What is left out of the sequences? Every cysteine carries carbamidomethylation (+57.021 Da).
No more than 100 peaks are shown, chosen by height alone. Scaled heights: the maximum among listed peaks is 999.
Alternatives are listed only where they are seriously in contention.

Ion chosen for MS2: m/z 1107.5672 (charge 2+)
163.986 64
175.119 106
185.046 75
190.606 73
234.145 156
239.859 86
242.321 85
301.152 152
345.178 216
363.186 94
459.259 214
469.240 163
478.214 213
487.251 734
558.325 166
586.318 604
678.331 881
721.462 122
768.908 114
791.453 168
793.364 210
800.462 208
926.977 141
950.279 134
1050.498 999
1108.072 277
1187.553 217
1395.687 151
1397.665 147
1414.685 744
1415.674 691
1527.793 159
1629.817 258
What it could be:
* KGDSVVTIGGLHGTVDSIDESK (high)
Elemental formula: C93H156N26O36; Error: +1.0 ppm; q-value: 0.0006; Order not shown by the fragments: K1-D3, S4-V5, G9-L11, G13-V15, S17-I18, S21-K22
Labelled peaks: {"234.145": "y2", "363.186": "y3", "478.214": "y4", "678.331": "y6", "793.364": "y7", "1050.498": "y10", "1187.553": "y11", "1414.685": "y14", "1527.793": "y15", "301.152": "b3", "487.251": "b5", "586.318": "b6", "800.462": "b8", "768.908": "b16^2", "345.178": "y3-18", "1397.665": "y14-17", "469.240": "b5-18", "459.259": "a5", "558.325": "a6"}

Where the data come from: Recorded for this sample: organism: Bacillus sp. Protease used: trypsin.